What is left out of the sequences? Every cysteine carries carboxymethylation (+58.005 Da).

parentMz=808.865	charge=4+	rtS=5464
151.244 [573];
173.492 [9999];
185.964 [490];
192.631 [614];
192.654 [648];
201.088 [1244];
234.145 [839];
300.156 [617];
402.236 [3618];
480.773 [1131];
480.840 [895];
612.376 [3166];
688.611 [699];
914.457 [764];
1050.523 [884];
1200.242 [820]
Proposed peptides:
#1 AEVTEEVEDGKEEDEEEETENSLPIPASK	0.60
#2 another sequence or form	0.40
Precursor neutral mass: 3231.431 Da
Matched peaks: y4 (402.236), y6 (612.376), b2 (201.088), y2 (234.145), b3 (300.156)

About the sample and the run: Sampled organism(s): Homo sapiens. Experimental condition: material: immortalized podocytes, streptavidin pulldown. The enzyme used for digestion was trypsin. Instrument: Orbitrap Fusion.